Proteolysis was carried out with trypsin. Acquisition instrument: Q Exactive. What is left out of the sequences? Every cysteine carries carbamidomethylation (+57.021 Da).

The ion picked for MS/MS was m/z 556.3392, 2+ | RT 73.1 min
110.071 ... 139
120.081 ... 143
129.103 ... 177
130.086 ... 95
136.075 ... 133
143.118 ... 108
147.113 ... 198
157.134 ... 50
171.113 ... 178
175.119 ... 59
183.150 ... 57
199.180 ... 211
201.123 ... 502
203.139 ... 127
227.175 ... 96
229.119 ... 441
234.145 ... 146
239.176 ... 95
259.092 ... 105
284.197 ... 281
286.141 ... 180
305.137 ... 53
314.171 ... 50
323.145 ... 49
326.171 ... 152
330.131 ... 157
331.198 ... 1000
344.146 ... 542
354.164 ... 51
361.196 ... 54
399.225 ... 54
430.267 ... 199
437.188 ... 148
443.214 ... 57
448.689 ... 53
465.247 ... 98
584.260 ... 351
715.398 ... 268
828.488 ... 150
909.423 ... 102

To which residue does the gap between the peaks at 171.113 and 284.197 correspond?
Here the gap is 113.084, a match for leucine or isoleucine (L/I) with its residue mass of 113.084.

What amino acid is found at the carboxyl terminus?
Lysine, written K.

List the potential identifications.
LGLIDAVVPSK, 99%

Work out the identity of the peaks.
- 147.113: y1
- 234.145: y2
- 331.198: y3
- 430.267: y4
- 715.398: y7
- 828.488: y8
- 171.113: b2
- 284.197: b3
- 129.103: y1-H2O
- 130.086: y1-NH3
- 314.171: y3-NH3
- 143.118: a2
- 286.141: int(DAV)
- 399.225: int(GLID)

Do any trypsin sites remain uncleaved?
No.

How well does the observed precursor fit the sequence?
Since the calculated m/z is 556.3397, the error works out to -0.9 ppm.

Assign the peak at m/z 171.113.
The peak at m/z 171.113 is b2: the first 2 residues (LG), charge 1+.

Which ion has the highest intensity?
What appears at m/z 331.198 is y3, namely the last 3 residues (PSK), charge 1+.